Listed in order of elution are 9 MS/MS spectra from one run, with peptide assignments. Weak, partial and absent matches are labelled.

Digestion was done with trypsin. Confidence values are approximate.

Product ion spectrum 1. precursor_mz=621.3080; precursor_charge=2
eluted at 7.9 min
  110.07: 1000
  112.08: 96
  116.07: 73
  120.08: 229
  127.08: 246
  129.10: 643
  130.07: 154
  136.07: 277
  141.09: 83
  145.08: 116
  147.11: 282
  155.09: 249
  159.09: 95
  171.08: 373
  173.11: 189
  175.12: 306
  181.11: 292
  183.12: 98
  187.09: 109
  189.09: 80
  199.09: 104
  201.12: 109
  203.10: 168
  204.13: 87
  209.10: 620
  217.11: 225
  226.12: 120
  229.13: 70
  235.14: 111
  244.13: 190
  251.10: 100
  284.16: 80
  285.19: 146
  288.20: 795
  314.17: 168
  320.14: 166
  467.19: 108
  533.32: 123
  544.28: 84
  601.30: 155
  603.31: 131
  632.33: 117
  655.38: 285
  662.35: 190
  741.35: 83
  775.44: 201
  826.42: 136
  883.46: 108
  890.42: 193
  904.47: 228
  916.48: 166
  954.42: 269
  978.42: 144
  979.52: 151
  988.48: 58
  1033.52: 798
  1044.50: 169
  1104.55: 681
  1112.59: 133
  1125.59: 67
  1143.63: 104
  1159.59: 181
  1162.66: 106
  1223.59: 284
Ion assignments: 175.12 is y1, 288.20 is y2, 662.35 is y6, 775.44 is y7, 904.47 is y8, 1033.52 is y9, 1104.55 is y10, 209.10 is b2, 467.19 is b4, 954.42 is b9, 189.09 is ST internal, 110.07 is immonium H
Best match: HAEEISTADLR
Certainty: confident, 99%

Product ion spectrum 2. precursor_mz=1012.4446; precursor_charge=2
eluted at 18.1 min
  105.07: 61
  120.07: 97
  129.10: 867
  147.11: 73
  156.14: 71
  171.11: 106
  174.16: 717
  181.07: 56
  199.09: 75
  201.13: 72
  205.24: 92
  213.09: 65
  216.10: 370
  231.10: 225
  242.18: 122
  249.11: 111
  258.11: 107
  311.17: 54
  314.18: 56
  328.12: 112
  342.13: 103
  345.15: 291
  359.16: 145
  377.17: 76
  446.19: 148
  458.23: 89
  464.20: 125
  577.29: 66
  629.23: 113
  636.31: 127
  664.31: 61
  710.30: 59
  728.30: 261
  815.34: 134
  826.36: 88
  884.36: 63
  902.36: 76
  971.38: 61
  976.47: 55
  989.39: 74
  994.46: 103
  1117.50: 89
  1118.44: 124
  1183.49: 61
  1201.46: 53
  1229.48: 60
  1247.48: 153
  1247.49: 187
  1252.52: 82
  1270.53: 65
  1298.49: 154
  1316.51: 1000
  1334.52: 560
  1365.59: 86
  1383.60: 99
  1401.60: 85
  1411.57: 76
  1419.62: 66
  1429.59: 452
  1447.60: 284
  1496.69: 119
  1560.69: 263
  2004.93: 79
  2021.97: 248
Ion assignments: 120.07 is y1, 249.11 is y2, 377.17 is y3, 464.20 is y4, 577.29 is y5, 216.10 is b2, 629.23 is b5, 728.30 is b6, 815.34 is b7, 902.36 is b8, 989.39 is b9, 1118.44 is b10, 1247.48 is b11, 1334.52 is b12, 1447.60 is b13, 1560.69 is b14, 231.10 is y2-H2O, 359.16 is y3-H2O, 446.19 is y4-H2O, 664.31 is b6-CH4SO, 710.30 is b6-H2O, 884.36 is b8-H2O, 971.38 is b9-H2O, 1183.49 is b11-CH4SO, 1229.48 is b11-H2O, 1316.51 is b12-H2O, 1383.60 is b13-CH4SO, 1429.59 is b13-H2O, 1496.69 is b14-CH4SO, 458.23 is ISQE internal
Best match: NTM[+15.9949]EHVSSSEESIISQET
Certainty: confident, 98%

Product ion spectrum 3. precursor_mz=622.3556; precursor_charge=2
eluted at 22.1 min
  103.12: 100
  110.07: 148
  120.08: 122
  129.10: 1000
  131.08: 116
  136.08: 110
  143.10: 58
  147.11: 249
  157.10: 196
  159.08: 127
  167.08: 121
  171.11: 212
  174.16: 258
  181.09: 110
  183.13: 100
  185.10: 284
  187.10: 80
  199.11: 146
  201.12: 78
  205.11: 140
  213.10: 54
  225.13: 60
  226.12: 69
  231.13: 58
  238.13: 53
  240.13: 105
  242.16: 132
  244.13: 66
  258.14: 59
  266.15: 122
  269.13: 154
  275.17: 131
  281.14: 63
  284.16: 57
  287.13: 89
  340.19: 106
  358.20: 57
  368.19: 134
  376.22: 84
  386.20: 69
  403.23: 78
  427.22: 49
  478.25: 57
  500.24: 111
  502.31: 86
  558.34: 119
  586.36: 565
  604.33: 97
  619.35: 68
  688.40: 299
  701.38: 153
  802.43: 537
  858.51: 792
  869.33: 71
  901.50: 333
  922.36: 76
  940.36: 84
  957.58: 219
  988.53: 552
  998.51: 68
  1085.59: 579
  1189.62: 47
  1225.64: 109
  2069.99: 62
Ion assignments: 275.17 is y3, 403.23 is y4, 502.31 is y5, 688.40 is y7, 858.51 is y9, 957.58 is y10, 287.13 is b4, 386.20 is b5, 201.12 is y2-NH3, 258.14 is y3-NH3, 269.13 is b4-H2O, 368.19 is b5-H2O
Best match: GAGTVGLSVVQGAK
Certainty: probable, 90%

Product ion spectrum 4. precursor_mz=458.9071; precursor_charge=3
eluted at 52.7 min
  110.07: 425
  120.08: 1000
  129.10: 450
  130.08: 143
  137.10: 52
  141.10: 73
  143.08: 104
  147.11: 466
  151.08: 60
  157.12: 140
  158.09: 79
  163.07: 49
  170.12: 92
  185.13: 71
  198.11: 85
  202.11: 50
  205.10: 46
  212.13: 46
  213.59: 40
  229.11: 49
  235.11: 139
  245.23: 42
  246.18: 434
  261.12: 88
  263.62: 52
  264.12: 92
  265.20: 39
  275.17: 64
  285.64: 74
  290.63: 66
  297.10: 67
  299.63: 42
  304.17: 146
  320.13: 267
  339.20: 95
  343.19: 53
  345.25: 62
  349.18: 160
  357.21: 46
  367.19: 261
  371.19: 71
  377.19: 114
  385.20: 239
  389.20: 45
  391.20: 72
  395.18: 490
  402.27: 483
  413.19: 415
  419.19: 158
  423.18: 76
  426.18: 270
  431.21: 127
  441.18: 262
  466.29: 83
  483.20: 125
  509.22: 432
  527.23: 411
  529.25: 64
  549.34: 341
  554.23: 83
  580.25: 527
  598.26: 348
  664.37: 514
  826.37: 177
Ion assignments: 147.11 is y1, 246.18 is y2, 345.25 is y3, 402.27 is y4, 549.34 is y5, 275.17 is y5^2+, 664.37 is y6, 426.18 is b3, 213.59 is b3^2+, 527.23 is b4, 264.12 is b4^2+, 598.26 is b5, 299.63 is b5^2+, 826.37 is b7, 129.10 is y1-H2O, 509.22 is b4-H2O, 580.25 is b5-H2O, 290.63 is b5-H2O^2+, 261.12 is a2, 185.13 is AI internal, 205.10 is FG internal, 304.17 is FGV internal, 320.13 is DFG internal, 419.19 is DFGV internal, 110.07 is immonium H, 120.08 is immonium F
Best match: [+26.0157]-DFHTAIDFGVVK
Certainty: probable, 85%
Next best: none of these - unlikely, 15%

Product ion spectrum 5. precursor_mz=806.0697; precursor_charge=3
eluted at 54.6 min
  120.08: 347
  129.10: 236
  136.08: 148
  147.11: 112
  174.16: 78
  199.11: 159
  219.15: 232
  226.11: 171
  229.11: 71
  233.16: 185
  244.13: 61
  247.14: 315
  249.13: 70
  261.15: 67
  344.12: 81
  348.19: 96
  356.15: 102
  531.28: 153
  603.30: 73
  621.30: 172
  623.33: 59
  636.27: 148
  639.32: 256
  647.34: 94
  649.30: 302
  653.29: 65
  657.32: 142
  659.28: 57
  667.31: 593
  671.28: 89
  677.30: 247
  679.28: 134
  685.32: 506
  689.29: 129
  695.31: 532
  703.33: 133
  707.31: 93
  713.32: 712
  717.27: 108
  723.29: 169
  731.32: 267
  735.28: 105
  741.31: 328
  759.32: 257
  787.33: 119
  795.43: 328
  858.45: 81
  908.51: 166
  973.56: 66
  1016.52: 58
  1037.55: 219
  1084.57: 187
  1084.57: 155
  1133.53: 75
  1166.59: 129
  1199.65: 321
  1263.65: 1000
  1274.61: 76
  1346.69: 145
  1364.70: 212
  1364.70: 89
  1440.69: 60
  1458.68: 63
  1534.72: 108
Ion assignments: 647.34 is y7, 1274.61 is y12, 1534.72 is y14, 233.16 is a2, 348.19 is a3, 120.08 is immonium F, 136.08 is immonium Y
Best match: FLDTYLKPYPGYYFTGDGVAK selected as M+1
Certainty: possible, 60%
Next best: none of these - possible, 40%

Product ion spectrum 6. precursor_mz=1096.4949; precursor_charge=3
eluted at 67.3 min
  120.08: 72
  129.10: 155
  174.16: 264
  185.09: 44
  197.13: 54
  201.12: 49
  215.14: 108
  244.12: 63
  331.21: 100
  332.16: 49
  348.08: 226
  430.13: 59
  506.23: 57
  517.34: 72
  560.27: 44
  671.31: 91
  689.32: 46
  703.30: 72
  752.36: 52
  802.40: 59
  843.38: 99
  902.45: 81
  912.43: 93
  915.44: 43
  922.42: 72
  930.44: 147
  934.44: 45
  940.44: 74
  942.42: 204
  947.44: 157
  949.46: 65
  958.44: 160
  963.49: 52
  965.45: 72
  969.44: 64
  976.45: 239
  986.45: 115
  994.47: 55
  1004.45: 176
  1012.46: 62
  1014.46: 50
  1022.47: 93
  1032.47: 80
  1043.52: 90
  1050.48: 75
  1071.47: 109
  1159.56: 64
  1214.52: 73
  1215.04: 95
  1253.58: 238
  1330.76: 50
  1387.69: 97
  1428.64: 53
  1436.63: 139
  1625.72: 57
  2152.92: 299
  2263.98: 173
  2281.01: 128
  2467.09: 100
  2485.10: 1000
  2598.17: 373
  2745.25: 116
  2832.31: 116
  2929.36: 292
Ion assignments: 1159.56 is y10, 1387.69 is y12, 947.44 is y16^2+, 2152.92 is y19, 2281.01 is y20, 1214.52 is y21^2+, 2485.10 is y22, 2598.17 is y23, 2745.25 is y24, 2832.31 is y25, 2929.36 is y26, 689.32 is b6, 802.40 is b7, 2263.98 is y20-NH3, 2467.09 is y22-H2O, 671.31 is b6-H2O, 215.14 is a2, 185.09 is PS internal, 201.12 is LS internal, 120.08 is immonium F
Best match: EIDPSFIGFQGSDEFDDLDDALSEPTDRR selected as M+1
Certainty: probable, 90%

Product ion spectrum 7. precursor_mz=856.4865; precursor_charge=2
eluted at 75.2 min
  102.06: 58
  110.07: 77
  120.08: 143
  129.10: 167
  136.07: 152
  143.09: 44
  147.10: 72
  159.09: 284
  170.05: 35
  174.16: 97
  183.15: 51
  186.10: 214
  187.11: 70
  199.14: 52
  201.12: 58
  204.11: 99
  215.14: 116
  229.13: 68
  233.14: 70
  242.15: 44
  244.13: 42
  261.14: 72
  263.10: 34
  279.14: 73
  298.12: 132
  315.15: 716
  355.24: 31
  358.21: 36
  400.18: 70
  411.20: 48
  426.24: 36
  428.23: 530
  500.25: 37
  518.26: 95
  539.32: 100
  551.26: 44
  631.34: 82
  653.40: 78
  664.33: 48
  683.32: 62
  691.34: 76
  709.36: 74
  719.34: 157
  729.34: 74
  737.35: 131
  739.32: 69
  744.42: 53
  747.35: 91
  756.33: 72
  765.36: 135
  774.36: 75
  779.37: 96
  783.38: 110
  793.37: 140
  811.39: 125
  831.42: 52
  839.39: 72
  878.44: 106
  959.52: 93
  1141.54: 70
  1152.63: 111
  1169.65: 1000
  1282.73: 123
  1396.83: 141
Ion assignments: 518.26 is y4, 631.34 is y5, 744.42 is y6, 959.52 is y8, 1169.65 is y10, 1282.73 is y11, 315.15 is b2, 428.23 is b3, 129.10 is y1-H2O, 244.13 is y2-NH3, 500.25 is y4-H2O, 1152.63 is y10-NH3, 298.12 is b2-NH3, 411.20 is b3-NH3, 201.12 is LS internal, 242.15 is QL internal, 355.24 is QLI internal, 426.24 is PLSQ internal, 539.32 is PLSQL internal, 102.06 is immonium E, 159.09 is immonium W
Best match: WQLIPLSQLIEQNK selected as M+2
Certainty: confident, 99%

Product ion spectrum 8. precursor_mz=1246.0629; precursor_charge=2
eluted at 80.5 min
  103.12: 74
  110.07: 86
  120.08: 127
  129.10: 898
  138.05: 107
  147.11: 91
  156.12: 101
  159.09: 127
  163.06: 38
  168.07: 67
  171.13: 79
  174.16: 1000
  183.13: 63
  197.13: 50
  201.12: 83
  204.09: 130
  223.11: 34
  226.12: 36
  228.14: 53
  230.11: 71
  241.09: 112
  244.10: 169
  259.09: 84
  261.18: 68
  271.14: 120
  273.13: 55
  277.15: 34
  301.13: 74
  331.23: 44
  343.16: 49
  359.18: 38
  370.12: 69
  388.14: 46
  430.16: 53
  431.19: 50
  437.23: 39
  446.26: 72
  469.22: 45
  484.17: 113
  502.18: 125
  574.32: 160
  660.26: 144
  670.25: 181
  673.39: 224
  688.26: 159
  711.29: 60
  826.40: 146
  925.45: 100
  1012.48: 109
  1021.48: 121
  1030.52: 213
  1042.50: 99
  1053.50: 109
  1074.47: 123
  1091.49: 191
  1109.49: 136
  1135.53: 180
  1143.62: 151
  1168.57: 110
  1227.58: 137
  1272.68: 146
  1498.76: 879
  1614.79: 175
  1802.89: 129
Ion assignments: 147.11 is y1, 331.23 is y3, 446.26 is y4, 574.32 is y5, 673.39 is y6, 1143.62 is y10, 1272.68 is y11, 1498.76 is y13, 259.09 is b2, 388.14 is b3, 502.18 is b4, 688.26 is b5, 129.10 is y1-H2O, 1042.50 is y18-H2O^2+, 370.12 is b3-H2O, 484.17 is b4-H2O, 670.25 is b5-H2O, 660.26 is a5, 343.16 is VQD internal, 159.09 is immonium W
Best match: EEENWSTDPEEIEEVVQDAIK selected as M+2
Certainty: confident, 99%

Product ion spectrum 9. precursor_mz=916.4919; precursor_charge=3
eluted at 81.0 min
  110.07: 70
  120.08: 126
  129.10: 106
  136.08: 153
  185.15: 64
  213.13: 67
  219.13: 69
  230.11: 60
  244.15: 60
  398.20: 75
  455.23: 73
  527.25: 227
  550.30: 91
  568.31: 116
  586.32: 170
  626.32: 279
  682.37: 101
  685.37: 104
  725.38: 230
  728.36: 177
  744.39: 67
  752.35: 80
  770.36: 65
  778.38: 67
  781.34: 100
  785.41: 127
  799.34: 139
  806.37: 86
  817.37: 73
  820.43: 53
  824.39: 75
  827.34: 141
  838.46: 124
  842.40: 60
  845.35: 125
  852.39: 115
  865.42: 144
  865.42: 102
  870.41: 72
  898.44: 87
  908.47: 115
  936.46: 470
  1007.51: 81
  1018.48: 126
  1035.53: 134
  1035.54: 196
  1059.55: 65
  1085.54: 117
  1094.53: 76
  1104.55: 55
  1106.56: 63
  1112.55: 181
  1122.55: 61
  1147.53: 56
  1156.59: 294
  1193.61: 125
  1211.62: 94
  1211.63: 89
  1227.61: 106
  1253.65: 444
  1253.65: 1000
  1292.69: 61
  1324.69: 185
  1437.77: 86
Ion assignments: 219.13 is y2, 1059.55 is y10, 1156.59 is y11, 1253.65 is y12, 1324.69 is y13, 1437.77 is y14, 586.32 is b6, 1112.55 is b11, 1211.63 is b12, 568.31 is b6-H2O, 1292.69 is b13-H2O, 398.20 is PSNV internal, 527.25 is PSNVE internal, 626.32 is PSNVEV internal, 110.07 is immonium H, 136.08 is immonium Y
Best match: LNSASIPSNVEVVIAPPAAYLDHAVSL
Certainty: probable, 90%